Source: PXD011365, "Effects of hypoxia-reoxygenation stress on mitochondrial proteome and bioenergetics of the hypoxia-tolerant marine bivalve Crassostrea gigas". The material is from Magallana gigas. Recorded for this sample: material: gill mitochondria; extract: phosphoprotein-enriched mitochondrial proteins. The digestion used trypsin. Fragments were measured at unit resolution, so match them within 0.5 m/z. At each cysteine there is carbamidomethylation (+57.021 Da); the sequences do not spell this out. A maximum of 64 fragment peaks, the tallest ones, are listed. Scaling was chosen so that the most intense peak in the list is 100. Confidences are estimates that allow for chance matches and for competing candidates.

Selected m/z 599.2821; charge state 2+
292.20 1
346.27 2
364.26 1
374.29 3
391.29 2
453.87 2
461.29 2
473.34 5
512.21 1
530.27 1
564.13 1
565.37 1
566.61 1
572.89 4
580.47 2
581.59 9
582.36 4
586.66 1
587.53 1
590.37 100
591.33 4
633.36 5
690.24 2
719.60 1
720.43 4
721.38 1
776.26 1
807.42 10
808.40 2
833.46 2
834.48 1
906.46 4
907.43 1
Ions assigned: y4 473.34 | y5 633.36 | y6 720.43 | y7 807.42 | y8 906.46 | y8++ 453.87 | b3-NH3 374.29 | b4-NH3 461.29 | prec-H2O++ 590.37 | y6 13C 721.38 | y7 13C 808.40 | y8 13C 907.43
ID: QYVSSCPQTK (0.99)
Modified residues: only the fixed ones; Chemical formula: C50H80N14O18S; Bonds covered: 5 of 9; Protein: Uncharacterized protein (A0A8W8JHR8); Order not shown by the fragments: Q1-Y2, P7-K10